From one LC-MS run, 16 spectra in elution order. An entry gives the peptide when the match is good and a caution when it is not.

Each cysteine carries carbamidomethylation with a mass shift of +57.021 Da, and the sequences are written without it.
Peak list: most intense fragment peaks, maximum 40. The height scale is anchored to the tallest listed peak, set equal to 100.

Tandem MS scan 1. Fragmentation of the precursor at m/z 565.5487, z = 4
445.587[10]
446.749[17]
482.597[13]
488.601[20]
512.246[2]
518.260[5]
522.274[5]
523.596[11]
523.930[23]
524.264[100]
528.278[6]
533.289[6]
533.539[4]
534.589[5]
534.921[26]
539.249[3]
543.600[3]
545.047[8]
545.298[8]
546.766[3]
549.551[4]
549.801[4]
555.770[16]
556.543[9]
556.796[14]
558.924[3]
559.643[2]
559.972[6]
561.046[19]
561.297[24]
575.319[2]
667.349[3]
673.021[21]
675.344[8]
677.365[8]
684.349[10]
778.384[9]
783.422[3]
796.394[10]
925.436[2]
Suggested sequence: ELPRGAGDEGKKESKIERLM(+15.99) [probable, 90%]
Interpreted peaks: 445.587 [y11(3+)], 446.749 [y7(2+)], 488.601 [y12(3+)], 528.278 [b15(3+)], 533.289 [y19(4+)], 533.539 [y19(4+) 13C], 549.551 [p-CH4SO(4+)], 549.801 [p-CH4SO(4+) 13C], 561.046 [p-H2O(4+)], 561.297 [p-NH3(4+)], 575.319 [y9(2+)], 673.021 [y18(3+)], 675.344 [b13-H2O(2+)], 677.365 [y5], 684.349 [b13(2+)], 778.384 [b8-H2O], 796.394 [b8], 925.436 [b9]

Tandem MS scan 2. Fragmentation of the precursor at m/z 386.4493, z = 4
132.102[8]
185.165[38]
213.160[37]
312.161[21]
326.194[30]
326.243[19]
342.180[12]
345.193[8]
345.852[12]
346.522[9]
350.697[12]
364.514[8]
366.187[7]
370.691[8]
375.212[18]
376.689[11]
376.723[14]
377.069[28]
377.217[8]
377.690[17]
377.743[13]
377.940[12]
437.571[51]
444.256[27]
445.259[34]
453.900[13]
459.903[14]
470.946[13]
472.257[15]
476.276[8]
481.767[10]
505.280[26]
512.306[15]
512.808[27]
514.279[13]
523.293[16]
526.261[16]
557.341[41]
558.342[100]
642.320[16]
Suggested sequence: none found

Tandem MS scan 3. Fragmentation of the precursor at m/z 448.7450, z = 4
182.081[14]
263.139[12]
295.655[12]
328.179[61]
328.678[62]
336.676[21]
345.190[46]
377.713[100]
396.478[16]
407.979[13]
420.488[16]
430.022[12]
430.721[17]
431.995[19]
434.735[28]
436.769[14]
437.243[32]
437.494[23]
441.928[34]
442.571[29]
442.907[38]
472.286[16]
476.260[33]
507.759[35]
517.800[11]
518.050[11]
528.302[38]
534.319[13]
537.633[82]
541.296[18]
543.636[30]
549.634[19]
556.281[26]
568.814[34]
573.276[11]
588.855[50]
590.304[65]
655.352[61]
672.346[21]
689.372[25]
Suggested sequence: RREVDFGPGVGRKGVY [probable, 90%]
Interpreted peaks: 182.081 [y1], 263.139 [y2-H2O], 328.678 [b5(2+)], 430.721 [b7(2+)], 442.907 [b12(3+)], 507.759 [b9(2+)], 537.633 [b15(3+)], 568.814 [y11(2+)]

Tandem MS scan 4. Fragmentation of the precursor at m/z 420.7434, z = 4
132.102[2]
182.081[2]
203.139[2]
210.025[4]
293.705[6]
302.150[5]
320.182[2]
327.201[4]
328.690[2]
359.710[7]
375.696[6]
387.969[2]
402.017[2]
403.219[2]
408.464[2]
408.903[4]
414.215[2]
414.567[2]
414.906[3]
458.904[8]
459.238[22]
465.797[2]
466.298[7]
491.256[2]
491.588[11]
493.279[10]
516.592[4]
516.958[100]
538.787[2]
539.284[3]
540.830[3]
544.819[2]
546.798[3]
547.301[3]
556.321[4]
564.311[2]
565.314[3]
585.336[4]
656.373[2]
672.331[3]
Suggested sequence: AALVRSGGGALAAAERPL [outside chance, 35%]
Interpreted peaks: 132.102 [y1], 327.201 [internal ALAA], 328.690 [y6(2+)], 516.958 [b17(3+)], 585.336 [y5], 656.373 [y6]

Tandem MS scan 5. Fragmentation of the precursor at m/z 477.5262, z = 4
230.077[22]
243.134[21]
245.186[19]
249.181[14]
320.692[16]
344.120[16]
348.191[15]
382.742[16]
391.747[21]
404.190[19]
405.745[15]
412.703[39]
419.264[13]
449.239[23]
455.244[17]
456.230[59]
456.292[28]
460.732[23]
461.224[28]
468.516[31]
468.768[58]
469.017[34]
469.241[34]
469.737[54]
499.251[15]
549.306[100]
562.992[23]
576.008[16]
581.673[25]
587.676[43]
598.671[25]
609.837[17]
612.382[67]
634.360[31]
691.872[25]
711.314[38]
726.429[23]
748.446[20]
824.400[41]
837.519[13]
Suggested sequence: LGRVVDGLARPVDGKGAVQ [uncertain, 55%]
Interpreted peaks: 320.692 [b6(2+)], 405.745 [b8(2+)], 549.306 [y11(2+)], 587.676 [b18(3+)], 598.671 [y18(3+)], 634.360 [y13(2+)], 691.872 [y14(2+)]

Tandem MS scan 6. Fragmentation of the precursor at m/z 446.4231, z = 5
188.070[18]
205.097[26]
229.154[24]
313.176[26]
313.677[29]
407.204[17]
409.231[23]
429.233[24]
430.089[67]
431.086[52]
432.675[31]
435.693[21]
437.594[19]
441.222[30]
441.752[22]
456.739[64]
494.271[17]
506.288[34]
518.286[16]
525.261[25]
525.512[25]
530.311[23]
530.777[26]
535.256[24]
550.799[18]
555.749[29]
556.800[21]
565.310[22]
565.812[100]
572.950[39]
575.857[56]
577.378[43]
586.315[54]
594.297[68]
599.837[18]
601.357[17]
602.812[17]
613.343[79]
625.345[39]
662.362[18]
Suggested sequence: CKRPAAEVEDAKTM(+15.99)IAVHW [probable, 85%]
Interpreted peaks: 205.097 [y1], 313.176 [y5(2+)], 407.204 [b7(2+)], 441.222 [y3], 456.739 [b8(2+)], 525.261 [b4-NH3], 535.256 [b14(3+)], 572.950 [b15(3+)], 594.297 [y10(2+)], 625.345 [y5]

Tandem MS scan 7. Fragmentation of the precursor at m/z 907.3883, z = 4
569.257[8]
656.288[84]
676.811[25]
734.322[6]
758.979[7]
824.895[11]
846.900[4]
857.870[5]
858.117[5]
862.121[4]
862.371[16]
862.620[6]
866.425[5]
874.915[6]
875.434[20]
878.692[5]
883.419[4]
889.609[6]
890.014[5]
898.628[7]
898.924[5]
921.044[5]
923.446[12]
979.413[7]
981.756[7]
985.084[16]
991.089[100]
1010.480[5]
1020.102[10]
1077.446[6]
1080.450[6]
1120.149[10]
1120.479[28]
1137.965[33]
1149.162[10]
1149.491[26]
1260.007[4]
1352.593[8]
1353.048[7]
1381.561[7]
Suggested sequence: SSRTVCDAAGCVKDEYGDSTDPM(+15.99)GGAGPISGDKSY [probable, 90%]
Interpreted peaks: 569.257 [y5], 656.288 [y6], 676.811 [y14(2+)], 734.322 [y15(2+)], 758.979 [b21(3+)], 866.425 [y8], 921.044 [b27(3+)], 923.446 [y9], 979.413 [y29(3+)], 991.089 [b29(3+)], 1020.102 [b30(3+)], 1077.446 [b32(3+)], 1080.450 [b20(2+)], 1120.149 [b33(3+)], 1120.479 [b33(3+) 13C], 1137.965 [b21(2+)], 1149.162 [b34(3+)], 1149.491 [b34(3+) 13C], 1260.007 [b23(2+)]

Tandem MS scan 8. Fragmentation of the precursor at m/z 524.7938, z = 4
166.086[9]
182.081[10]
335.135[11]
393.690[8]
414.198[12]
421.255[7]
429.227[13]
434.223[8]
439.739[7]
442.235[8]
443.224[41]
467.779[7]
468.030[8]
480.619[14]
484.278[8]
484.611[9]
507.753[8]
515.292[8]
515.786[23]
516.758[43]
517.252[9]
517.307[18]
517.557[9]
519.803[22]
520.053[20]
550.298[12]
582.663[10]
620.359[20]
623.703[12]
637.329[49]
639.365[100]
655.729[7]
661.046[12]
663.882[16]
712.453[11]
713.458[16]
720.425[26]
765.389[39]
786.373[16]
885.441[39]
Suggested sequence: HKKVVVHAFNGIQSERVF isolated at M+1 [probable, 85%]
Interpreted peaks: 166.086 [y1], 421.255 [y3], 439.739 [y7(2+)], 516.758 [y9-NH3(2+)], 550.298 [y4], 637.329 [y5], 765.389 [y6]

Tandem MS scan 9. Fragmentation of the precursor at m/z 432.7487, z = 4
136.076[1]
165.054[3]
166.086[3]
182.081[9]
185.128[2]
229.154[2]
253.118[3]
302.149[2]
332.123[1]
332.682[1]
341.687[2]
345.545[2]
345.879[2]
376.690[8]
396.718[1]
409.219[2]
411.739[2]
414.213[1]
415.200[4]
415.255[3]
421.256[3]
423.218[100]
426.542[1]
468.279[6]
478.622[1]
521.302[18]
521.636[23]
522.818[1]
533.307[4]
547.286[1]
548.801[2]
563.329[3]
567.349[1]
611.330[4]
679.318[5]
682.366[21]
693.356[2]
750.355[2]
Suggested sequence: RQQRPGVLVERLEF isolated at M+1 [probable, 85%]
Interpreted peaks: 166.086 [y1], 345.545 [b9(3+)], 345.879 [b9(3+) 13C], 396.718 [y6(2+)], 411.739 [b7(2+)], 468.279 [b8(2+)], 521.302 [b13(3+)], 521.636 [b13(3+) 13C], 547.286 [y4-NH3], 693.356 [y5]

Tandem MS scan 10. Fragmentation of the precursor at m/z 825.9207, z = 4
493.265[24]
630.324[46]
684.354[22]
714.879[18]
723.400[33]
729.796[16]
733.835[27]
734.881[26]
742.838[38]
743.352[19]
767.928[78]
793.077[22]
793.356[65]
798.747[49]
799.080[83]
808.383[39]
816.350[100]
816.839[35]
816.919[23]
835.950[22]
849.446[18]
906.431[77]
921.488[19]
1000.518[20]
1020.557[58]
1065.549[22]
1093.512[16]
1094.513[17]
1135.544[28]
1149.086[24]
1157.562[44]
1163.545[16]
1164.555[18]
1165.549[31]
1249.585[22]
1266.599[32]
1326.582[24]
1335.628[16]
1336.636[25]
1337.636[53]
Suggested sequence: DLYDRATAPPAEGTTAAVAGKSLPERDREEL isolated at M+1 [uncertain, 60%]
Interpreted peaks: 714.879 [y12(2+)], 798.747 [y23(3+)], 799.080 [y23(3+) 13C], 906.431 [b8], 921.488 [y17(2+)], 1000.518 [y19(2+)], 1149.086 [y22(2+)]

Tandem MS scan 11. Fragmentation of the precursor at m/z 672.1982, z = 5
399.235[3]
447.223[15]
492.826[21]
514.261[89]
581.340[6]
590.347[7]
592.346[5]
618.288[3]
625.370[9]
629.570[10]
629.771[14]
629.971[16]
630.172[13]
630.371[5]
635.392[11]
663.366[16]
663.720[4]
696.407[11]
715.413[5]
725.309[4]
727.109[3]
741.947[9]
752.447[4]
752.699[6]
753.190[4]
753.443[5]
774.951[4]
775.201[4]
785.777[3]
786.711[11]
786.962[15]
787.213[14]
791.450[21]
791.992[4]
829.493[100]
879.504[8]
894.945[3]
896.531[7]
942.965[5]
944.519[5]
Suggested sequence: VIHIERVSKDKKN(+0.98)GAVVNVGIDPSKVVITKL [uncertain, 50%]
Interpreted peaks: 399.235 [internal IER], 492.826 [y9(2+)], 592.346 [b5], 629.771 [y29(5+)], 629.971 [y29(5+) 13C], 630.172 [y29(5+) 13C2], 630.371 [y29(5+) 13C3], 635.392 [y12(2+)], 663.720 [b18(3+)], 741.947 [y14(2+)], 753.443 [b21(3+)], 774.951 [b13(2+)], 829.493 [b7-H2O], 879.504 [b16-H2O(2+)], 896.531 [y18-NH3(2+)]

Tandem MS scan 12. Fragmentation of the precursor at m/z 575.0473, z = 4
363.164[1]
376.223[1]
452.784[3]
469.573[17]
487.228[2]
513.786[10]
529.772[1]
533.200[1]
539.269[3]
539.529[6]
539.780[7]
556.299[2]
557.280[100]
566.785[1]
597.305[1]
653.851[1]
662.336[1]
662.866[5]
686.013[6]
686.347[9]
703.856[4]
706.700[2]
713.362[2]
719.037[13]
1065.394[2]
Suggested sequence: AAVARNM(+15.99)NESLKVPEFRVSY [uncertain, 60%]
Interpreted peaks: 487.228 [b9(2+)], 539.529 [y18(4+)], 539.780 [y18(4+) 13C], 662.336 [y16(3+)], 662.866 [y11(2+)], 686.013 [y17(3+)], 686.347 [y17(3+) 13C], 719.037 [y18(3+)]

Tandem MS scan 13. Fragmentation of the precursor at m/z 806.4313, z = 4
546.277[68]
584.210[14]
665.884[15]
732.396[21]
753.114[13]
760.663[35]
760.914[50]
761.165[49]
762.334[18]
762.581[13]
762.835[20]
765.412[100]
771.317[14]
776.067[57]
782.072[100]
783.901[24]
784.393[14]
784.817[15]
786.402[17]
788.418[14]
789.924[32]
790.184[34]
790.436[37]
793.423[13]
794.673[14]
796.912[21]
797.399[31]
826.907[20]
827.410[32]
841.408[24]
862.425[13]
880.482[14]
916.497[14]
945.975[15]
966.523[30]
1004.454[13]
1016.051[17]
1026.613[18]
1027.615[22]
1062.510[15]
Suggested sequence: STLKQVM(+15.99)EEKVTATNVDIARVAPKYHLY isolated at M+2 [uncertain, 60%]
Interpreted peaks: 665.884 [y11(2+)], 880.482 [y15(2+)], 945.975 [b17(2+)], 966.523 [y17(2+)], 1016.051 [y18(2+)], 1062.510 [b9]

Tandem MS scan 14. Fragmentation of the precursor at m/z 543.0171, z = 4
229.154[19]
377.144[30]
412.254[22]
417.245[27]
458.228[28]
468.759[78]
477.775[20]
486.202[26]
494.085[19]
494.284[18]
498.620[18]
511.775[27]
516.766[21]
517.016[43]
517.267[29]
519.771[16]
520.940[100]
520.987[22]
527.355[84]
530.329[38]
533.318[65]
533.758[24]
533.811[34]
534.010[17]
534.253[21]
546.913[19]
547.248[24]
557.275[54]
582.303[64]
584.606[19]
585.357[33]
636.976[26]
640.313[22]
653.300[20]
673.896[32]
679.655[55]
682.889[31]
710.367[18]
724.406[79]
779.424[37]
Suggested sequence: SGKGRVSYDDLTDDELREL isolated at M+1 [favoured, 80%]
Interpreted peaks: 417.245 [y3], 530.329 [y4], 546.913 [b15(3+)], 547.248 [b15(3+) 13C], 584.606 [b16(3+)], 640.313 [b12(2+)], 679.655 [b18(3+)]

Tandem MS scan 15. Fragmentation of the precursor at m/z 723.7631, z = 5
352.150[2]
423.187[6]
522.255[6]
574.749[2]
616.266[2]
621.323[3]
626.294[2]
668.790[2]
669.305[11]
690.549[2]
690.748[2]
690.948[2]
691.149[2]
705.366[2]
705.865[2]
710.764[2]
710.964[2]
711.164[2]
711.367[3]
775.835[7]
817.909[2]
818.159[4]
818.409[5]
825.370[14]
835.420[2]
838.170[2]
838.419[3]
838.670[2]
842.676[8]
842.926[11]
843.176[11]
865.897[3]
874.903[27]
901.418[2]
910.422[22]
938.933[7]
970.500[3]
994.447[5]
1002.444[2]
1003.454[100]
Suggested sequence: VM(+15.99)VCSDTSAAHSIISIKQDEDKIVPIDDHKVF isolated at M+1 [uncertain, 60%]
Interpreted peaks: 710.764 [p-CH4SO(5+)], 710.964 [p-CH4SO(5+) 13C], 711.164 [p-CH4SO(5+) 13C2], 711.367 [p-CH4SO(5+) 13C3], 835.420 [y14(2+)], 970.500 [y8]

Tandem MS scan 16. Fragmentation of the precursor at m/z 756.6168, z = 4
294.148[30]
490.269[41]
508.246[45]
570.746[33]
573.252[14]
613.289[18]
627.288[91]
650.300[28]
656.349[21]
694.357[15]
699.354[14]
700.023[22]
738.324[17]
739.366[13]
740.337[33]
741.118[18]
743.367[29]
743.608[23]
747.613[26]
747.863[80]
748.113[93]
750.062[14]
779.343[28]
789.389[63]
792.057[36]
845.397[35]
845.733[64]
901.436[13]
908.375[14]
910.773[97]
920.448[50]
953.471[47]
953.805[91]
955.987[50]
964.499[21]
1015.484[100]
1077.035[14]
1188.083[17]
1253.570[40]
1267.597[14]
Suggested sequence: TYDGIEHIKSAIRAAEATSTEECPVKM(+15.99) [probable, 90%]
Interpreted peaks: 294.148 [y2], 490.269 [y4], 650.300 [y5], 779.343 [y6], 792.057 [b22(3+)], 845.397 [b23(3+)], 845.733 [b23(3+) 13C], 910.773 [b25(3+)], 920.448 [y25(3+)], 953.471 [b26(3+)], 953.805 [b26(3+) 13C], 955.987 [b18-NH3(2+)], 964.499 [b18(2+)], 1267.597 [b23(2+)]

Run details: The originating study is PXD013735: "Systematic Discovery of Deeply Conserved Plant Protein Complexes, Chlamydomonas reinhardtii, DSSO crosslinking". Taxon: Chlamydomonas reinhardtii. Digested with chymotrypsin. Setup: Orbitrap Fusion Lumos, CID.